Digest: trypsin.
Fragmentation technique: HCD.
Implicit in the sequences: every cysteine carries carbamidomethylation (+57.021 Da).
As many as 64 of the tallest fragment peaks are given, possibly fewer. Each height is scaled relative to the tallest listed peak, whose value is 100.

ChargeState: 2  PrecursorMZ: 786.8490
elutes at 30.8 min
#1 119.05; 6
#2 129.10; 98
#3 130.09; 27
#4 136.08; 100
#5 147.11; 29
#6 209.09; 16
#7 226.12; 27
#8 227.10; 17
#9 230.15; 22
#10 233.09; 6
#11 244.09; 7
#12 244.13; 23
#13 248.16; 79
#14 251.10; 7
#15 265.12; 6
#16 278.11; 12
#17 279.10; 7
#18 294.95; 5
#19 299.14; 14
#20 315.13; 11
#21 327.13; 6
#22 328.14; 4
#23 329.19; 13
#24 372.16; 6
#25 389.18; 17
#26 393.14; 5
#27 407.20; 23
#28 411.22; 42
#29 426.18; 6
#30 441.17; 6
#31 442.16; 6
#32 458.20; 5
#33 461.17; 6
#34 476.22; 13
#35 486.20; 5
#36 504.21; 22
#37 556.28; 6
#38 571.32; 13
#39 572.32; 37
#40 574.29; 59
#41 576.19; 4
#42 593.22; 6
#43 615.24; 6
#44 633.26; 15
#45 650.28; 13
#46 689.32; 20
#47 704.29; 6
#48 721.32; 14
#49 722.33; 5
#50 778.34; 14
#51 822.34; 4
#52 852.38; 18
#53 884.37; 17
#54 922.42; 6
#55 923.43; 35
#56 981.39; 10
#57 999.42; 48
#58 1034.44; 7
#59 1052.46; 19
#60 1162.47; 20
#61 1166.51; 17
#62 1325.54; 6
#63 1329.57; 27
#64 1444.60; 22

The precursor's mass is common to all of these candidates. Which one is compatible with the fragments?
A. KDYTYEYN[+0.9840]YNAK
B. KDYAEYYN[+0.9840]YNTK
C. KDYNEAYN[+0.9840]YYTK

C, which is KDYNEAYN[+0.9840]YYTK. Matched b and y ions per candidate: 6 for A, 8 for B and 19 for C.

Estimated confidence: 99%
Annotation: y1-H2O (129.10), y1-NH3 (130.09), immonium Y (136.08), y1 (147.11), b2-H2O (226.12), b2-NH3 (227.10), y2-H2O (230.15), int(NE) (244.09), b2 (244.13), y2 (248.16), int(DY-CO) (251.10), int(YT) (265.12), int(YN) (278.11), int(DY) (279.10), int(YY-CO) (299.14), int(NEA) (315.13), int(YY) (327.13), b3-H2O (389.18), int(DYN) (393.14), b3 (407.20), y3 (411.22), int(YN[+0.9840]Y) (442.16), b4-NH3 (504.21), y4-H2O (556.28), y4 (574.29), b5-NH3 (633.26), b5 (650.28), y5 (689.32), b6-NH3 (704.29), b6 (721.32), precursor-NH3++ (778.34), y6 (852.38), b7 (884.37), y7 (923.43), b8-H2O (981.39), b8 (999.42), y8 (1052.46), b9 (1162.47), y9 (1166.51), b10 (1325.54), y10 (1329.57), y11 (1444.60)